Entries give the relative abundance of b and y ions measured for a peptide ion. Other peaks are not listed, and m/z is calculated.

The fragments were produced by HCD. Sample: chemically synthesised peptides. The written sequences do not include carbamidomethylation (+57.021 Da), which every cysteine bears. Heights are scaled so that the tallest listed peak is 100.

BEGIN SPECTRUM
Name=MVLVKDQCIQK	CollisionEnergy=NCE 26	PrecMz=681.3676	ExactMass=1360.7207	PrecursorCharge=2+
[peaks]
231.116/50% = b2
344.200/62% = b3
443.269/12% = b4
509.771/25% = y8(2+)
566.313/100% = y9(2+)
615.847/12% = y10(2+)
676.345/25% = y5
791.372/50% = y6
919.467/75% = y7
1018.535/38% = y8
1131.619/38% = y9
END SPECTRUM

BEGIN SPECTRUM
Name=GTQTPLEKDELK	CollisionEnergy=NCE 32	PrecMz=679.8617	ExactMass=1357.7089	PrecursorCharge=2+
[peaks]
147.113/15% = y1
159.076/7% = b2
260.197/15% = y2
287.135/13% = b3
388.183/18% = b4
389.239/5% = y3
486.274/19% = y8(2+)
504.266/9% = y4
536.798/8% = y9(2+)
600.827/3% = y10(2+)
632.361/12% = y5
651.351/6% = y11(2+)
727.362/1% = b7
761.404/11% = y6
874.488/8% = y7
970.484/3% = b9
971.541/100% = y8
1072.589/23% = y9
1099.527/8% = b10
1200.647/2% = y10
1212.611/3% = b11
END SPECTRUM

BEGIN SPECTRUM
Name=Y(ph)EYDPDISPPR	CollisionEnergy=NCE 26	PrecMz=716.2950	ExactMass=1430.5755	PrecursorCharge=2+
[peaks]
175.119/15% = y1
272.172/6% = y2
369.224/37% = y3
373.080/67% = b2
391.214/13% = y7(2+)
448.727/2% = y8(2+)
456.257/41% = y4
536.143/11% = b3
569.341/10% = y5
651.170/16% = b4
781.420/100% = y7
896.447/30% = y8
976.334/11% = b7
1059.510/29% = y9
1063.366/8% = b8
END SPECTRUM

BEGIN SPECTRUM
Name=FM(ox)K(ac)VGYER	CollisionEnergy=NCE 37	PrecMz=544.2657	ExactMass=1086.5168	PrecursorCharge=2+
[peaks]
175.119/41% = y1
295.111/13% = b2
304.162/8% = y2
397.214/3% = y6(2+)
465.217/17% = b3
467.225/9% = y3
470.731/5% = y7(2+)
524.246/92% = y4
623.315/79% = y5
793.420/100% = y6
940.456/5% = y7
END SPECTRUM

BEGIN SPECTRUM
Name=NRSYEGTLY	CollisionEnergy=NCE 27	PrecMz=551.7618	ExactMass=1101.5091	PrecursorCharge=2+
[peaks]
182.081/67% = y1
271.151/3% = b2
295.165/27% = y2
325.648/2% = b5(2+)
358.183/1% = b3
404.683/8% = b7(2+)
521.247/8% = b4
650.289/16% = b5
707.311/12% = b6
808.358/100% = b7
921.442/78% = b8
END SPECTRUM

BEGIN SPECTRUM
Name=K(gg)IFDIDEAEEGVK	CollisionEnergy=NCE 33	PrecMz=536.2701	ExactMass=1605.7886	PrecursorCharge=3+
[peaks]
147.113/26% = y1
246.181/5% = y2
303.203/31% = y3
356.229/23% = b2
432.245/29% = y4
503.298/16% = b3
561.288/57% = y5
618.325/83% = b4
632.325/100% = y6
731.409/31% = b5
761.368/52% = y7
846.436/31% = b6
876.395/55% = y8
975.478/7% = b7
1104.505/5% = y10
END SPECTRUM

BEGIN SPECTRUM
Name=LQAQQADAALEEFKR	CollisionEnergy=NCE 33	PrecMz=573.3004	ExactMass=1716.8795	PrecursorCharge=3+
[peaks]
175.119/36% = y1
225.645/2% = y3(2+)
242.150/100% = b2
290.166/1% = y4(2+)
303.214/10% = y2
313.187/19% = b3
354.687/5% = y5(2+)
411.229/15% = y6(2+)
441.246/5% = b4
446.748/11% = y7(2+)
450.282/23% = y3
482.267/14% = y8(2+)
539.780/13% = y9(2+)
575.299/22% = y10(2+)
579.325/37% = y4
639.328/25% = y11(2+)
640.341/8% = b6
703.357/11% = y12(2+)
708.367/62% = y5
738.876/57% = y13(2+)
755.368/5% = b7
802.905/5% = y14(2+)
821.452/46% = y6
826.405/4% = b8
892.489/33% = y7
897.442/3% = b9
963.526/27% = y8
1078.553/30% = y9
1149.590/27% = y10
1277.648/17% = y11
END SPECTRUM

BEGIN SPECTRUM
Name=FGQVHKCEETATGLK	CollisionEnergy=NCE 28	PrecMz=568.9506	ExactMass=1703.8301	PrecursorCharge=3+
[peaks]
147.113/3% = y1
205.097/2% = b2
333.156/4% = b3
493.729/2% = b8(2+)
558.251/2% = b9(2+)
568.784/13% = y10(2+)
569.283/100% = b5
590.351/3% = y6
637.314/10% = y11(2+)
686.848/7% = y12(2+)
719.393/3% = y7
723.328/2% = b13(2+)
750.877/3% = y13(2+)
779.388/14% = y14(2+)
848.436/1% = y8
1008.467/2% = y9
END SPECTRUM

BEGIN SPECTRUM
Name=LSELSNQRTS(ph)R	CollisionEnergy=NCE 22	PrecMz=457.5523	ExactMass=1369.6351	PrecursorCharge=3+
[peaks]
175.119/2% = y1
201.123/29% = b2
330.166/5% = b3
421.187/2% = y6(2+)
443.250/2% = b4
464.703/14% = y7(2+)
515.270/4% = b9(2+)
521.245/21% = y8(2+)
585.767/54% = y9(2+)
629.283/100% = y10(2+)
END SPECTRUM

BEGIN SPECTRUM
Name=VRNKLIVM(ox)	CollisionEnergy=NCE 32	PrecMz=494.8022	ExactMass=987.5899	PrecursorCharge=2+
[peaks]
166.053/100% = y1
256.177/2% = b2
265.122/67% = y2
306.203/16% = b5(2+)
362.745/24% = b6(2+)
370.220/6% = b3
378.206/4% = y3
412.279/11% = b7(2+)
498.315/22% = b4
611.399/49% = b5
724.483/71% = b6
823.551/32% = b7
END SPECTRUM

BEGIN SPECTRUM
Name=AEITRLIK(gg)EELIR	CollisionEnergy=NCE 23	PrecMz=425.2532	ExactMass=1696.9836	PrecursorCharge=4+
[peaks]
175.119/7% = y1
201.087/46% = b2
288.203/16% = y2
401.287/25% = y3
433.242/4% = b10(3+)
451.259/12% = y6(2+)
462.281/25% = y10(3+)
499.975/100% = y11(3+)
507.801/4% = y7(2+)
530.330/18% = y4
542.989/9% = y12(3+)
571.320/4% = b5
642.393/12% = y9(2+)
659.372/24% = y5
684.404/6% = b6
692.917/30% = y10(2+)
797.488/4% = b7
901.510/4% = y6
END SPECTRUM

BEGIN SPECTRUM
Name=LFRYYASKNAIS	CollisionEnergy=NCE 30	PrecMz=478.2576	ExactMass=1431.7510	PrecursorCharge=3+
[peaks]
106.050/76% = y1
219.134/7% = y2
261.160/7% = b2
417.261/12% = b3
515.279/16% = b8(2+)
532.309/5% = y5
572.301/30% = b9(2+)
580.324/13% = b4
607.819/100% = b10(2+)
619.341/12% = y6
660.341/18% = y11(2+)
664.362/12% = b11(2+)
690.378/9% = y7
743.388/31% = b5
814.425/20% = b6
901.457/24% = b7
1029.552/13% = b8
END SPECTRUM

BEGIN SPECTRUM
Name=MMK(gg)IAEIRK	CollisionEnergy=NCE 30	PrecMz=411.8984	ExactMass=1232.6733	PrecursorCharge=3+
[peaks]
147.113/5% = y1
208.653/7% = y3(2+)
253.117/3% = b3(2+)
263.088/9% = b2
273.174/2% = y4(2+)
303.214/10% = y2
308.692/9% = y5(2+)
365.235/6% = y6(2+)
416.298/42% = y3
486.303/37% = y7(2+)
505.226/16% = b3
545.341/48% = y4
551.824/44% = y8(2+)
616.378/100% = y5
618.310/2% = b4
689.347/1% = b5
729.462/57% = y6
971.600/2% = y7
END SPECTRUM